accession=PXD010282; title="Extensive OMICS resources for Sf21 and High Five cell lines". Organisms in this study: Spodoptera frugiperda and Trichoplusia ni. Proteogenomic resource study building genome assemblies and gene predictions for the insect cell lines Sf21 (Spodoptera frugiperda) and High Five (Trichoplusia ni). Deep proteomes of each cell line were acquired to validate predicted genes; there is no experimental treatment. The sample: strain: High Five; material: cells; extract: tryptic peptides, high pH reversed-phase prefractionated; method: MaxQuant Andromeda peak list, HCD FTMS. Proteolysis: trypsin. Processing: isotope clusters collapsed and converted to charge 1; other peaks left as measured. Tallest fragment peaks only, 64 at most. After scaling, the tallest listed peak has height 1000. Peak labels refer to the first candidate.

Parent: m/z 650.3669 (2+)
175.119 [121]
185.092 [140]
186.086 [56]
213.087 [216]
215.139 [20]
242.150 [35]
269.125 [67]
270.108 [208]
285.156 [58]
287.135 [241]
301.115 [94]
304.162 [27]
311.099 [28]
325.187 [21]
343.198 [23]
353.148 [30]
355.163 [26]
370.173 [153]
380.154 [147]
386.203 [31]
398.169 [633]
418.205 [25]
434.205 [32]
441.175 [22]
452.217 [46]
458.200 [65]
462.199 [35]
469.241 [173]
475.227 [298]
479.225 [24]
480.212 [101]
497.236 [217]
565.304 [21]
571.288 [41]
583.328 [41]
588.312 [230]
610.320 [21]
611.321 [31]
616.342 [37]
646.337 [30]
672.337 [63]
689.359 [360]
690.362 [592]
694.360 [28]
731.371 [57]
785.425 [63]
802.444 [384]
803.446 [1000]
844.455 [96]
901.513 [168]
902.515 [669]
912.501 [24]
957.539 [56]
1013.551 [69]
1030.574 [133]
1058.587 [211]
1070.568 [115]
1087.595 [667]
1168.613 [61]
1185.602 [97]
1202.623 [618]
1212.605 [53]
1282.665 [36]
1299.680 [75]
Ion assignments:
| m/z | ion |
|---|---|
| 175.12 | y1 |
| 242.15 | b2 |
| 287.14 | y2-NH3 |
| 304.16 | y2 |
| 325.19 | b3-H2O |
| 343.20 | b3 |
| 616.34 | y5 |
| 731.37 | y6 |
| 844.46 | y7 |
| 957.54 | y8 |
| 1058.59 | y9 |
Candidate sequences:
1) IQTILDQIAER [0.90]
Elemental formula: C56H98N16O19; Share of listed intensity explained: 10%; Backbone bonds with an ion: 7 of 10; Source protein: Alpha-(1,6)-fucosyltransferase (LOC113503692, A0A7E5WLJ2); Organism: Trichoplusia ni; Order taken from the database: I1-Q2, Q7-A9